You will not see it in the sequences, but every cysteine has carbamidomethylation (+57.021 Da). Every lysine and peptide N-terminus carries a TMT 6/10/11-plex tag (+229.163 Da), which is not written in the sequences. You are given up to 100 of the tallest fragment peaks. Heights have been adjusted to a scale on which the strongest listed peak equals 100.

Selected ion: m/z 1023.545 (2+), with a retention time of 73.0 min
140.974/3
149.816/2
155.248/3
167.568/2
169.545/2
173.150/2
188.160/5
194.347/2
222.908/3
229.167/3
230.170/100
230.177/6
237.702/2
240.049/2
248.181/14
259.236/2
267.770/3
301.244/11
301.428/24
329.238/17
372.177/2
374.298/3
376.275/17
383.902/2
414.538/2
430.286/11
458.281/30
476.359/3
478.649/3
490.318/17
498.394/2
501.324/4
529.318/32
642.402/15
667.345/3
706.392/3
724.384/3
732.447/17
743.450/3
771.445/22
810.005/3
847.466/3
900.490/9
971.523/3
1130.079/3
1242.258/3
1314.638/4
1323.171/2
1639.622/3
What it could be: {"VQ(+0.98)ALEEANNDLENK": 0.99}
Calculated mass: 2045.0683 Da
Explained intensity: 73%
Protein match: Keratin, type I cytoskeletal 9 (KRT9, P35527)
Location: 171-184
Measured neutral mass: 2045.075 Da
Annotation: tag ion at 230.170, b3 at 529.318, b2 at 458.281, b5 at 771.445, y4 at 732.447, y1 at 376.275, b1 at 329.238, y2 at 490.318, b4 at 642.402, a1 at 301.244, a2 at 430.286, b6 at 900.490, a3 at 501.324, b10 at 1314.638, a5 at 743.450, y5 at 847.466, b7 at 971.523, internal LEE at 372.177

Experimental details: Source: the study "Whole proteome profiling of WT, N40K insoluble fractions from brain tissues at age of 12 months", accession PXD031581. The analysed material came from Mus musculus. Recorded for this sample: run type: fraction series; material: hippocampus; time: 12 months of age; extract: RIPA-insoluble fraction (8 M urea, 2% SDS); tmt mix: wild type and N40K transgenic; fraction: 25. Digestion: trypsin. Spectra were acquired by HCD fragmentation; the instrument was Q Exactive HF.